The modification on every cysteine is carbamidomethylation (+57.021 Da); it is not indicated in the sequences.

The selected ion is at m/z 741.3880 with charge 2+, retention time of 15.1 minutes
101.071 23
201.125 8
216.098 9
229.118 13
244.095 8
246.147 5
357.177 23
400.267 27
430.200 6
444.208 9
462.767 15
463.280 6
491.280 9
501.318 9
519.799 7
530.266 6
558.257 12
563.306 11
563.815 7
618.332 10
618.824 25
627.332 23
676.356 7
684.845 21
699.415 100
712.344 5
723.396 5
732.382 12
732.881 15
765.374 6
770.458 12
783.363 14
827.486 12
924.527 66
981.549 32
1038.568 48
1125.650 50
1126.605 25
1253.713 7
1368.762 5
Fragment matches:
400.267 y3
501.318 y4
699.415 y6
770.458 y7
924.527 y9
462.767 y9(2+)
981.549 y10
491.280 y10(2+)
1038.568 y11
563.306 y12(2+)
627.332 y13(2+)
684.845 y14(2+)
229.118 b2
357.177 b3
444.208 b4
558.257 b6
783.363 b9
618.332 y13-H2O(2+)
618.824 y13-NH3(2+)
201.125 a2
732.382 precursor-H2O(2+)
732.881 precursor-NH3(2+)
216.098 int QS
244.095 int DQ
101.071 imm(Q)
Sequence: LDQSGGPGAPTTPRK (almost certain)
Mods: none | Theoretical neutral mass: 1480.7634 Da | Precursor error: -1.3 ppm | Share of listed intensity explained: 78% | Bond coverage: 10 of 14 | Species: Homo sapiens | Residues the ladder does not order: P7-G8, P10-T11, P13-K15

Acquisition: This sample is of Homo sapiens origin. Ion dissociation was performed by HCD.